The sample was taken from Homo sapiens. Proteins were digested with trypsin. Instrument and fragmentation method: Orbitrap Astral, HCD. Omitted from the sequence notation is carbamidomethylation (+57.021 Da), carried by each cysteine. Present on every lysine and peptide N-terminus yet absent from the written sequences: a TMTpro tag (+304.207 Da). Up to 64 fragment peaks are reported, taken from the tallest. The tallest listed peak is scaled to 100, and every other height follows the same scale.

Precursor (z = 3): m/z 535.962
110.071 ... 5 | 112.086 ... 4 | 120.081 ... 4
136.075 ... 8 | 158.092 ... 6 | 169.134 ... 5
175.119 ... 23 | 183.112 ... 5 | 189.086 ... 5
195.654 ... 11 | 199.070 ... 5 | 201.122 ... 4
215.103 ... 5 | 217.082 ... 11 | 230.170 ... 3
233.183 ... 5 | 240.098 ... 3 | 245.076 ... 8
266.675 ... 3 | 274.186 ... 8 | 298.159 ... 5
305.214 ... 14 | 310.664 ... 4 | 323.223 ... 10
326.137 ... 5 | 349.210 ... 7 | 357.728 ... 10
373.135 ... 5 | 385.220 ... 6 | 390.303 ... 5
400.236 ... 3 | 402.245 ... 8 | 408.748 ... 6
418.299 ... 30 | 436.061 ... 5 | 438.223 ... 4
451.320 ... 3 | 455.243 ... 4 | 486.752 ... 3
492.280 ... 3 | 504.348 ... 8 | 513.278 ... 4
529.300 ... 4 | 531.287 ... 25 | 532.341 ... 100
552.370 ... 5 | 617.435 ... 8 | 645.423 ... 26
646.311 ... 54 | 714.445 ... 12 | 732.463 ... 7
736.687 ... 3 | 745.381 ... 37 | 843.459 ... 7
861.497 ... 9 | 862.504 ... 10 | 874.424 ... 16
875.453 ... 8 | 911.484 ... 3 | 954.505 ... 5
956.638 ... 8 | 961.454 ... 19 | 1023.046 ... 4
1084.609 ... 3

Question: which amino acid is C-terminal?
Arginine [R].

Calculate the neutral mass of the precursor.
Taking the proton mass 1.00728 off the m/z and then multiplying by 3 gives 1604.864 Da.

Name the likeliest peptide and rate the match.
LNISEVDEQVR, confident

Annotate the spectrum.
112.086: R-NH3 immonium
158.092: y1-NH3
175.119: y1
183.112: int(IS-H2O)
189.086: int(SE-CO)
199.070: int(SE-H2O)
201.122: int(IS)
215.103: int(VD)
217.082: int(SE)
245.076: int(DE)
274.186: y2
305.214: intact tag
373.135: int(DEQ)
385.220: y3-NH3
390.303: a1
402.245: y3
418.299: b1
504.348: a2
513.278: y4-H2O
531.287: y4
532.341: b2
645.423: b3
646.311: y5
714.445: b4-H2O
745.381: y6
861.497: b5
862.504: b5 isotope
874.424: y7
961.454: y8